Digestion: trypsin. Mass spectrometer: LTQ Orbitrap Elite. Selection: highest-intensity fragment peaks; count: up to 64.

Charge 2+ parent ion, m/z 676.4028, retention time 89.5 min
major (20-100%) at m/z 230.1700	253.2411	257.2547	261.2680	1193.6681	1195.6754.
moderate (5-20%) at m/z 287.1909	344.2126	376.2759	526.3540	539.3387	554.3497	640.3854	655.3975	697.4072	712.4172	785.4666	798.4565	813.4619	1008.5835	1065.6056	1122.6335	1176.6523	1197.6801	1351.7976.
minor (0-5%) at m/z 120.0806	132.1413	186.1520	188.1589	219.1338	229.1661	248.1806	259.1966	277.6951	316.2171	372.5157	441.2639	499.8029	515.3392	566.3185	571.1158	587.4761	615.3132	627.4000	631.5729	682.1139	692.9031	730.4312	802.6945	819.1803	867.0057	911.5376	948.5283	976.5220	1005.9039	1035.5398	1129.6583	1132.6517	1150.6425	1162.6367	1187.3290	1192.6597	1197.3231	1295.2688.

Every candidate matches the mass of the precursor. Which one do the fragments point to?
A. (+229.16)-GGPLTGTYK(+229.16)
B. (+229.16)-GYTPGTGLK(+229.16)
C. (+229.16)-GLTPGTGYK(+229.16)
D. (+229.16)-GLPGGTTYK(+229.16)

Answer A: (+229.16)-GGPLTGTYK(+229.16). Per candidate, the matched b and y ions number 16 for A, 4 for B, 8 for C and 10 for D.

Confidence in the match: 99%
Annotated peaks:
230.1700 whole tag
259.1966 a1
287.1909 b1
316.2171 a2
344.2126 b2
376.2759 y1
441.2639 b3
526.3540 a4
539.3387 y2
554.3497 b4
627.4000 a5
640.3854 y3
655.3975 b5
697.4072 y4
712.4172 b6
785.4666 a7
798.4565 y5
813.4619 b7
911.5376 y6
948.5283 a8
976.5220 b8
1008.5835 y7
1065.6056 y8
1351.7976 prec